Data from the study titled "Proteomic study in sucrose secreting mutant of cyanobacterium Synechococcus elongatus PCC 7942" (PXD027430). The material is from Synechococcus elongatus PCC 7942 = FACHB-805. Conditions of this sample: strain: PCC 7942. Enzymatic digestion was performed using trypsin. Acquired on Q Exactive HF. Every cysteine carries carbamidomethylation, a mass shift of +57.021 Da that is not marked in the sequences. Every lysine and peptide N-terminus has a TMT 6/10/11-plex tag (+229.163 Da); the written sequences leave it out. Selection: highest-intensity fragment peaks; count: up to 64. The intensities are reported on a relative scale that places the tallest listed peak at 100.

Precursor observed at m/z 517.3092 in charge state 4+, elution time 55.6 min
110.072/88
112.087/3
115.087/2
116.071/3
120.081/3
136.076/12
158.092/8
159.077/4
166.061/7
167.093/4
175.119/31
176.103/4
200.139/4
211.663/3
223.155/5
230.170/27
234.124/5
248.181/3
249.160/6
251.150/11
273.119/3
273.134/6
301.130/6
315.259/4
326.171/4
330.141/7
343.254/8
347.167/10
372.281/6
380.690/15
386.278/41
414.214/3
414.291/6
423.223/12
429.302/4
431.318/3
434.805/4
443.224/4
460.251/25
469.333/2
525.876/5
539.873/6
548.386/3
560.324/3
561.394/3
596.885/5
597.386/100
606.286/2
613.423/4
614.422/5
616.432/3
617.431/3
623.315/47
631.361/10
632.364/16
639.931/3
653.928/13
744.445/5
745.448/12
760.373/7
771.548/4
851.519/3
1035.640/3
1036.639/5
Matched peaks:
175.119: y1
347.167: y3
460.251: y4
623.315: y5
760.373: y6
380.690: y6^2
343.254: b1
414.291: b2
771.548: b3
386.278: b3^2
434.805: b4^2
539.873: b6^2
597.386: b7^2
653.928: b8^2
158.092: y1-NH3
273.119: y2-NH3
330.141: y3-NH3
443.224: y4-NH3
606.286: y5-NH3
851.519: b11-H2O^2
315.259: a1
223.155: LH-CO internal
251.150: LH internal
273.134: HY-CO internal
301.130: HY internal
326.171: PLD internal
414.214: LHY internal
423.223: PPLD internal
429.302: AK internal
110.072: H immonium
112.087: R-NH3 immonium
136.076: Y immonium
230.170: intact tag
Best match: LAKPPLDLHYLGDR
Probability: 0.99
Elemental formula: C90[13C]8H158N22[15N]2O24 | Calculated mass: 2065.2090 Da | Cleavages seen: 11 of 13 | Organism: Synechococcus elongatus